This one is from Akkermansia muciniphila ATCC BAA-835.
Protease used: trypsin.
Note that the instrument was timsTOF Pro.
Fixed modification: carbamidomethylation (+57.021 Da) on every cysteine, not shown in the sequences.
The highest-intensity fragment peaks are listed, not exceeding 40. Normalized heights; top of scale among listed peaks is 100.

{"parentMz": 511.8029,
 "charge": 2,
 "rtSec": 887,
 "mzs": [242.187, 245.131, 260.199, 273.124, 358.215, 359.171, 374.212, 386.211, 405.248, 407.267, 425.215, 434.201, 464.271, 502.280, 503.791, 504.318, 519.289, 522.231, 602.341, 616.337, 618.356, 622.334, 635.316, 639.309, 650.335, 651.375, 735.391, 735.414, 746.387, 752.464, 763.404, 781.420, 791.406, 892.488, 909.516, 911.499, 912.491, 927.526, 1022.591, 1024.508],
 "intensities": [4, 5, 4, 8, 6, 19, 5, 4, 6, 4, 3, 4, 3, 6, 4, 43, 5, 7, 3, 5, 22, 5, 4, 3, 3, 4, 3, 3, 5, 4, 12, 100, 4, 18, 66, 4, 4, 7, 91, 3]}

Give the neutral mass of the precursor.
Multiplying (m/z − 1.00728) by 2 gives a neutral mass of 1021.591 Da.

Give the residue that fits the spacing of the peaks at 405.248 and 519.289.
The gap is 114.041, which matches asparagine (N), residue mass 114.043.

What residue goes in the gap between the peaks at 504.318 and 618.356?
Gap 114.038: asparagine (N), residue mass 114.043.

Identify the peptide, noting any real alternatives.
1. IKYNPFLK - 0.99

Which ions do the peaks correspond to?
y2 +LK 260.199, y3 +F 407.267, y4 +P 504.318, y5 +N 618.356, y6 +Y 781.420, y7 +K 909.516, b2 +IK 242.187, b3 +Y 405.248, b4 +N 519.289, b5 +P 616.337, b6 +F 763.404, y7-NH3 892.488, b6-NH3 746.387, a6 735.414, NPF internal 359.171, YNPF internal 522.231

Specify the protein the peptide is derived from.
Large ribosomal subunit protein bL33 (rpmG, B2ULP6), residues 41 to 48.

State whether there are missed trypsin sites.
Yes, 1; the enzyme did not cut after K2.